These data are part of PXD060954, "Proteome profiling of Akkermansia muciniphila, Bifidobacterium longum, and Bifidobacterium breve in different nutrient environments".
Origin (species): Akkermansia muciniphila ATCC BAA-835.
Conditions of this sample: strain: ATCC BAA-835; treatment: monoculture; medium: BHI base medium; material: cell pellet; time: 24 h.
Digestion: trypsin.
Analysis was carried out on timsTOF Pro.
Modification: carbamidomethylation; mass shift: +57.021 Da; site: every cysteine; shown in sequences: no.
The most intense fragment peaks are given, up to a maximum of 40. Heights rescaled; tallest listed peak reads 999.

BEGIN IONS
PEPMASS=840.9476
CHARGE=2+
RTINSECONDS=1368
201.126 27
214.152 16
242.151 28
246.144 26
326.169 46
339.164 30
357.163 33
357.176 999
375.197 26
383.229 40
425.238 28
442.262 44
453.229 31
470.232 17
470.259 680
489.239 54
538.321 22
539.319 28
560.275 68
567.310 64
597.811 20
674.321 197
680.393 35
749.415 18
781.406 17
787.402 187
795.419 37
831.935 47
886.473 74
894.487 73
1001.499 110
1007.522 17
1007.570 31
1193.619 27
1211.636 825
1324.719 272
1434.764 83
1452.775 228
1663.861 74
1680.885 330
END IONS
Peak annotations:
  201.13 a(2)+
  214.15 internal IQ-CO
  242.15 internal IQ
  326.17 internal PLD
  339.16 b(3)-H2O+
  357.18 b(3)+
  375.20 y(4)+
  425.24 internal PLDV
  442.26 a(4)+
  453.23 b(4)-NH3+
  470.26 b(4)+
  489.24 y(5)+
  538.32 internal PLDVL
  539.32 a(5)+
  560.28 y(6)+
  567.31 b(5)+
  597.81 y(12)-NH3++
  674.32 y(7)+
  680.39 b(6)+
  787.40 y(8)+
  795.42 b(7)+
  831.94 precursor-H2O++
  886.47 y(9)+
  894.49 b(8)+
  1001.50 y(10)+
  1007.57 b(9)+
  1193.62 y(12)-H2O+
  1211.64 y(12)+
  1324.72 y(13)+
  1434.76 y(14)-H2O+
  1452.78 y(14)+
  1680.89 precursor+
Putative peptide: DIQLPLDVLNANNGGK
ID confidence: near certain, 99%
Close rivals: none found
Elemental formula: C72H121N21O25; Monoisotopic mass: 1679.8842 Da; Mass error: -2.1 ppm; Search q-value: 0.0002; Order not shown by the fragments: D1-I2, N13-K16